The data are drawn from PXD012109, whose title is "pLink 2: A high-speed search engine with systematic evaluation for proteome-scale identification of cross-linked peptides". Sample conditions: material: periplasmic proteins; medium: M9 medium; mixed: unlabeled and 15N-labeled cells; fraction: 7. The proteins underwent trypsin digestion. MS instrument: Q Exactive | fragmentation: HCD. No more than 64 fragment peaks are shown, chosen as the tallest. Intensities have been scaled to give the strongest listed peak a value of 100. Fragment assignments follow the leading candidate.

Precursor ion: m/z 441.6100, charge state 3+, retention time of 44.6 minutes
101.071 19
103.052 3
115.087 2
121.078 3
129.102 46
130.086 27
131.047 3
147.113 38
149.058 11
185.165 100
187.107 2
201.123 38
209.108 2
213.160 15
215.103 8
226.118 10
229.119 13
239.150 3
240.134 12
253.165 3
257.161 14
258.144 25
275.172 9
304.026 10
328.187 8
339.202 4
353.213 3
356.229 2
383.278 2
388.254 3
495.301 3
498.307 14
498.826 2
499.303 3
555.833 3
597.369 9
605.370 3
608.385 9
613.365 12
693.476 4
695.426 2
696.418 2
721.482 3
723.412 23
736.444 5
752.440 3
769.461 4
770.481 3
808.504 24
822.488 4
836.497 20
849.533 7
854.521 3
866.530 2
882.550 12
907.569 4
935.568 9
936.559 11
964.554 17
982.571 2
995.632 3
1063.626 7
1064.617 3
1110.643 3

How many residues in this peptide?
11 amino acid residues.

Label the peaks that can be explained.
- 147.113: y1 +K
- 275.172: y2 +Q
- 388.254: y3 +L
- 613.365: y5 +PQ
- 769.461: y6 +R
- 882.550: y7 +L
- 995.632: y8 +L
- 1110.643: y9 +D
- 555.833: y9++
- 605.370: y10++ +V
- 213.160: b2 +IV
- 328.187: b3 +D
- 935.568: b8
- 129.102: y1-H2O
- 130.086: y1-NH3
- 257.161: y2-H2O
- 258.144: y2-NH3
- 752.440: y6-NH3
- 185.165: a2
- 907.569: a8
- 187.107: internal VD-CO
- 201.123: internal DL-CO
- 215.103: internal VD
- 226.118: internal PQ
- 229.119: internal DL
- 339.202: internal PQL
- 383.278: internal LLR
- 495.301: internal LRPQ
- 101.071: Imm-Q

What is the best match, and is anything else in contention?
IVDLLRPQLQK
Probability correct: 0.99

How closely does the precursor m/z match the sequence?
The calculated m/z equals 441.6100; accordingly, the error equals 0.0 ppm.

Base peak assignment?
The m/z 185.165 peak is a2, meaning the first 2 residues (IV), charge 1+, minus CO.

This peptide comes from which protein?
Iron uptake system component EfeO (efeO, Q8XAS6), residues 301 to 311.

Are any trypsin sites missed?
There are none.